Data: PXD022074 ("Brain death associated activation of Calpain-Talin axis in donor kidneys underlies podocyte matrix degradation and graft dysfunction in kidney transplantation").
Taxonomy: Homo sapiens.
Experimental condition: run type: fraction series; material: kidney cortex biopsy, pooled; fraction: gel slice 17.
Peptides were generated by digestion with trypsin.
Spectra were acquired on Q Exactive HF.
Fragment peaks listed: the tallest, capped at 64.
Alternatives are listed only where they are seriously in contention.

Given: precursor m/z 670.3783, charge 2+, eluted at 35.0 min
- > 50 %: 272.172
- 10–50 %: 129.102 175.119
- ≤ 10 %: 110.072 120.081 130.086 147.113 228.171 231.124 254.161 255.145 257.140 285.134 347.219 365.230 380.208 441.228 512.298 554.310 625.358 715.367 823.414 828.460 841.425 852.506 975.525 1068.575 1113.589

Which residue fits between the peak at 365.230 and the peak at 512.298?
The gap is 147.068, which matches phenylalanine (F), residue mass 147.068.

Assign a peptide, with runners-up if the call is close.
VKHFLNITDPR
Conf.: 99%
Other contenders: none

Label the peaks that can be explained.
175.12 -> y1 +R | 272.17 -> y2 +P | 715.37 -> y6 | 828.46 -> y7 +L | 975.53 -> y8 +F | 228.17 -> b2 +VK | 365.23 -> b3 +H | 512.30 -> b4 +F | 852.51 -> b7 +LNI | 1068.58 -> b9 +TD | 254.16 -> y2-18 | 255.15 -> y2-17 | 347.22 -> b3-18 | 257.14 -> int HF-28 | 285.13 -> int HF | 110.07 -> imm. H | 120.08 -> imm. F